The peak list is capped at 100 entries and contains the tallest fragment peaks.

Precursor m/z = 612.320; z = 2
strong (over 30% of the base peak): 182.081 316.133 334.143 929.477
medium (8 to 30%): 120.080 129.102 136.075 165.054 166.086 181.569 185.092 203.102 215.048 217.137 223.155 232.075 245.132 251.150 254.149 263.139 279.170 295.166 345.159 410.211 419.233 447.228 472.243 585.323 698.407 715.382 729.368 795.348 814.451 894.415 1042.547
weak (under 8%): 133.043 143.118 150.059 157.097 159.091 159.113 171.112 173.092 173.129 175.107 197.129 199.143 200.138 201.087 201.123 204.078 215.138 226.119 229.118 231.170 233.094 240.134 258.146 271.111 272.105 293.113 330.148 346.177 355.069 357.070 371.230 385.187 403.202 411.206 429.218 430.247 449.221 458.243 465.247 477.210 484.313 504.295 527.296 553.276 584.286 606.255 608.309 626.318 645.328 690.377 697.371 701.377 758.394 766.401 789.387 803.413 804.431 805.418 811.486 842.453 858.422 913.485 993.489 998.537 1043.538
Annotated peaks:
182.081 y_1
929.477 b_8
136.075 imm(Y)
232.075 b_2
345.159 b_3
472.243 int. KEVD
814.451 b_7
715.382 b_6
295.166 y_2
458.243 b_4
766.401 y_6
204.078 a_2
465.247 b_8(2+)
371.230 int. IKE
484.313 int. LIKE
697.371 b_6-18
430.247 a_4
133.043 imm(C(cam))
ID: AC[Carbamidomethyl]LIKEVDIY, 0.99
Modified residues: carbamidomethylation on C2
Formula: C55H90N12O17S
Calculated monoisotopic mass: 1222.6268 Da
Matched intensity: 24%
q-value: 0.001
Observed mass: 1222.625 Da
Termini: one end was not made by the enzyme

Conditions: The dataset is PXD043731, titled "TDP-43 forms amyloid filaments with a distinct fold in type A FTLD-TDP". Biological source: Homo sapiens. Proteolytic enzyme: chymotrypsin. Mass spectrometer: Orbitrap Eclipse. Fragmentation method: HCD.